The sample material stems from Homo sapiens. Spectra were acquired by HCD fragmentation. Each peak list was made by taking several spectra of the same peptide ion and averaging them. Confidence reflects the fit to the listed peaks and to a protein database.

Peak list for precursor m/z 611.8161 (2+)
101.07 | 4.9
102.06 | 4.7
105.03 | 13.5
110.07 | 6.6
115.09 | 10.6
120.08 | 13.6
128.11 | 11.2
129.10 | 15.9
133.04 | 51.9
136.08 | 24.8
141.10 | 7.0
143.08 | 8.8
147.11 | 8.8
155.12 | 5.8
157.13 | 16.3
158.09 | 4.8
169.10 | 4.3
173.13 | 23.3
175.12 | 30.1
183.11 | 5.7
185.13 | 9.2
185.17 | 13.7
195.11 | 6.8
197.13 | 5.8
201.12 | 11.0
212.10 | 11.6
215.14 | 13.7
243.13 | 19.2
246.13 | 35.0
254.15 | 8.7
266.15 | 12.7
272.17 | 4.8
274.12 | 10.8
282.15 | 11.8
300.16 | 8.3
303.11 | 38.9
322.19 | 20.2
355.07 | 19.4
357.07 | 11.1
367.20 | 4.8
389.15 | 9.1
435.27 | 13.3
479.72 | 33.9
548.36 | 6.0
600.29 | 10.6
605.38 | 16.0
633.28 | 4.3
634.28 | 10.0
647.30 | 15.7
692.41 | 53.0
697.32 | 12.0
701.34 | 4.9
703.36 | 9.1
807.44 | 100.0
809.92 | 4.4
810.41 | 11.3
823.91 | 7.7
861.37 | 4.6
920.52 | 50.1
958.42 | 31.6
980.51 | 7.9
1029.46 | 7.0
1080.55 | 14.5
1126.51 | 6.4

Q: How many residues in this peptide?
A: 11 amino acid residues.

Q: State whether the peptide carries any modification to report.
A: Yes, the peptide has carbamidomethylation on C3.

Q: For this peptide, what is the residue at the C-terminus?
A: Arginine, R.

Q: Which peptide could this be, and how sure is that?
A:
1. AAC[+57.0215]LDSGILFR (0.99)

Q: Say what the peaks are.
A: 115.09 -> a2 | 120.08 -> immonium F | 133.04 -> immonium C(cam) | 143.08 -> b2 | 158.09 -> y1-NH3 | 175.12 -> y1 | 303.11 -> b3 | 322.19 -> y2 | 389.15 -> internal C[+57.0215]LD | 435.27 -> y3 | 548.36 -> y4 | 605.38 -> y5 | 692.41 -> y6 | 807.44 -> y7 | 920.52 -> y8 | 1080.55 -> y9

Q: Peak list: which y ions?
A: y1, y2, y3, y4, y5, y6, y7, y8 and y9.